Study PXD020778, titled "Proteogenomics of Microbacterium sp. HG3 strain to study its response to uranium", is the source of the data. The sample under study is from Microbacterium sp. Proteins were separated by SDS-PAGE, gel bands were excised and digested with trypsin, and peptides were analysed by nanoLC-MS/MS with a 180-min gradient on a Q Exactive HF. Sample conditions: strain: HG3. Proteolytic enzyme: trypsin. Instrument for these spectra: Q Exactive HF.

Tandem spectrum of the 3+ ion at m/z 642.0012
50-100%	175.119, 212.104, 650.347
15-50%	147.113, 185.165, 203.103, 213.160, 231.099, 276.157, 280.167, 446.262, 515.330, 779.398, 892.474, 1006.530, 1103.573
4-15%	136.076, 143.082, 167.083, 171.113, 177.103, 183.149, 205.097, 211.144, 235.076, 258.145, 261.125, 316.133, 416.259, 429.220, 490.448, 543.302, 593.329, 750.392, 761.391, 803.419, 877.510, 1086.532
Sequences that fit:
1. VLM[+15.9949]SVGFAPNIEGFGLEK	firm
Theoretical neutral mass: 1922.9812 Da; Error: +0.3 ppm; Share of listed intensity explained: 66%; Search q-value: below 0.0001; Residues whose order the peaks leave open: V1-L2, M3-F7, G15-L16
Fragment annotation: {"y1": 147.113, "y2": 276.157, "y4": 446.262, "y5": 593.329, "y6": 650.347, "y7": 779.398, "y8": 892.474, "y9": 1006.530, "y10": 1103.573, "b2": 213.160, "b7": 750.392, "y2-18": 258.145, "y7-18": 761.391, "y10-17": 1086.532, "b4-18": 429.220, "b8-18": 803.419, "a2": 185.165, "int GL": 171.113, "int GF-28": 177.103, "int GF": 205.097, "int PN": 212.104, "int M[+15.9949]S": 235.076, "int LM[+15.9949]": 261.125}